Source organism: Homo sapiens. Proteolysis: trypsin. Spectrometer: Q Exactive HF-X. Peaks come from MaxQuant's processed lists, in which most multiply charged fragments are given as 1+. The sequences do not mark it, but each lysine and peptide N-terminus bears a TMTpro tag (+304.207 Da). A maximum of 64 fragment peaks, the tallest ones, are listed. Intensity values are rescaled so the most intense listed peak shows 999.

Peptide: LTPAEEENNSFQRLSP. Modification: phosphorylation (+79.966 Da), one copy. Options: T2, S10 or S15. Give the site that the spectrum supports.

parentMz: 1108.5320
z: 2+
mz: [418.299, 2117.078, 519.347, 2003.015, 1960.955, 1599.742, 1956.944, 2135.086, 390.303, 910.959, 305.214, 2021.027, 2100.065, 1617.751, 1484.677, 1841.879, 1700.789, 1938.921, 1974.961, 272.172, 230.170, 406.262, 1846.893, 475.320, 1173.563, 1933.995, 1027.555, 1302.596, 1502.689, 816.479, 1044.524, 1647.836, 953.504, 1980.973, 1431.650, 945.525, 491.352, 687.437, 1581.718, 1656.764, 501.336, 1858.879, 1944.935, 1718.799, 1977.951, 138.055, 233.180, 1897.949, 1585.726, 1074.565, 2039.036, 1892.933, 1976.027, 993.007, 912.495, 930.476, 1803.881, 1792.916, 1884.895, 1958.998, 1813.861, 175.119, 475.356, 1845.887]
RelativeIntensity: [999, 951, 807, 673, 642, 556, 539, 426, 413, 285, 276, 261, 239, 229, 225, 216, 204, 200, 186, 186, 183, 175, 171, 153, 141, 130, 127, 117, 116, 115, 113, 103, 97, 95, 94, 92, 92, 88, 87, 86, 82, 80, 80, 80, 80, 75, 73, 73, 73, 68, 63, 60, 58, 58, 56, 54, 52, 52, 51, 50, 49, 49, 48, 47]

What is seen for b13²⁺ at 910.959 and b14 at 1933.995 fits S15 and does not fit S10. The evidence from b2 at 519.347, b13²⁺ at 910.959 and b14 at 1933.995 fits S15 and not T2. Localized to S15: LTPAEEENNSFQRLS(+79.97)P.

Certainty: 0.99
Assigned peaks: b1 = 418.299, b2 = 519.347, b15-H3PO4 = 2003.015, y14-H3PO4 = 1599.742, a1 = 390.303, b13²⁺ = 910.959, cleaved tag = 305.214, y15-H3PO4 = 1700.789, y10-H3PO4 = 1173.563, b14 = 1933.995, y13-H3PO4 = 1502.689, b5 = 816.479, y9-H3PO4 = 1044.524, y12-H3PO4 = 1431.650, b6 = 945.525, a2 = 491.352, b4 = 687.437, b2-H2O = 501.336, b7 = 1074.565, y8-H3PO4 = 930.476, b13-NH3 = 1803.881